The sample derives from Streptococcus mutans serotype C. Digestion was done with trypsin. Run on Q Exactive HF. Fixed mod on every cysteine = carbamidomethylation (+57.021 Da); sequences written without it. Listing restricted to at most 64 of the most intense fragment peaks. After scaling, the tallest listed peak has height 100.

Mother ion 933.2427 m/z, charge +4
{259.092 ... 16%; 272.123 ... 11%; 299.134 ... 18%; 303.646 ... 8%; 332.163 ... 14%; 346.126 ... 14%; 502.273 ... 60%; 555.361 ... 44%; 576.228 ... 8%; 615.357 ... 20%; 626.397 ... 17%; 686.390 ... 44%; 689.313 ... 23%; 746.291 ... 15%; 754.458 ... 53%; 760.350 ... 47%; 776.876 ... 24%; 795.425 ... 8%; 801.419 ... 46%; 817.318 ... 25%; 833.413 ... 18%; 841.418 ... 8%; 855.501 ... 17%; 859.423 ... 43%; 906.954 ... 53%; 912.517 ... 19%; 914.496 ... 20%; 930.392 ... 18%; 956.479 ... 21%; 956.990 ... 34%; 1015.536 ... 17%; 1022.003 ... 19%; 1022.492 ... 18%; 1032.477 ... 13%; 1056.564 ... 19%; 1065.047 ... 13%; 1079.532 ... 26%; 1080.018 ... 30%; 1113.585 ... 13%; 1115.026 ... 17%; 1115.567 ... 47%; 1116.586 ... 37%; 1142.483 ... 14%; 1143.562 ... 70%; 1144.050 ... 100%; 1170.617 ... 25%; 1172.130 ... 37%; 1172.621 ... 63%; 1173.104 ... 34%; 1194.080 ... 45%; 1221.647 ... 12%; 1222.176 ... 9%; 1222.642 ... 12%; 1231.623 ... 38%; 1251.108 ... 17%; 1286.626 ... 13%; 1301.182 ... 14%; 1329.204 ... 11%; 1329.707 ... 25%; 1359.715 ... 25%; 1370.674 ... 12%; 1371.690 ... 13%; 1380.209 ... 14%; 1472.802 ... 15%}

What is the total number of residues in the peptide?
36 amino acid residues.

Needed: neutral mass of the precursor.
3728.942 Da, the result of (m/z minus 1.00728) times 4.

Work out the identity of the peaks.
* 502.273 = y5
* 760.350 = b7
* 1115.567 = y21++
* 801.419 = y8
* 686.390 = y7
* 859.423 = b8
* 1231.623 = y12
* 1116.586 = y11
* 1172.130 = y22++
* 1359.715 = y13
* 1329.707 = y26++ M+1
* 689.313 = b6
* 615.357 = y6
* 914.496 = y9
* 1056.564 = y20-NH3++
* 1015.536 = y10
* 1472.802 = y14
* 332.163 = b3
* 1065.047 = y20++
* 1221.647 = y23++
* 1329.204 = y26++
* 576.228 = b5
* 795.425 = b8-CH4SO
* 841.418 = b8-H2O

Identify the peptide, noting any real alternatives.
AM(ox)LEDIAVLTGGTVITEDLGLELKDTTIDALGQAAR
Assignment confidence: high, 99%